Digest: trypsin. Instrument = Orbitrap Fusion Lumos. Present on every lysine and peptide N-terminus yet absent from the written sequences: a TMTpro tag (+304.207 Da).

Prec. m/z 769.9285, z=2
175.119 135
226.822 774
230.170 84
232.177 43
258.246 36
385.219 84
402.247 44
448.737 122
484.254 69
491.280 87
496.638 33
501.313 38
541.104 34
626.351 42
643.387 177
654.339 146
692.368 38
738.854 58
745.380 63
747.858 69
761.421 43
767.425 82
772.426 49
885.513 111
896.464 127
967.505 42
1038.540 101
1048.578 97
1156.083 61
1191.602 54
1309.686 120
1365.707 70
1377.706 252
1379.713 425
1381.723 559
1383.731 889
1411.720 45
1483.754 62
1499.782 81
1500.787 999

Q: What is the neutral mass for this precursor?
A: 1537.842 Da; that is (m/z − 1.00728) times 2.

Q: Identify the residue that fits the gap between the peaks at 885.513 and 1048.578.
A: The interval measures 163.065 and matches tyrosine (Y), residue mass 163.063.

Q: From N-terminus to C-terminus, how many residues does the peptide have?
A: The peptide has 11 residues.

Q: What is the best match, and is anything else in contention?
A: GEYIEAAVNLR
Confidence in the match: 0.99

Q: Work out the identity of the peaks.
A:
mz,ion
175.119,y1
385.219,y3-NH3
402.247,y3
491.280,b2
501.313,y4
626.351,a3
643.387,y6
654.339,b3
761.421,p-NH3^2
767.425,b4
772.426,y7
885.513,y8
896.464,b5
967.505,b6
1038.540,b7
1048.578,y9

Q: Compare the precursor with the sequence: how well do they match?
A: That is an error of 0.0 ppm, since the calculated m/z is 769.9285.

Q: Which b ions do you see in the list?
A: b2, b3, b4, b5, b6 and b7.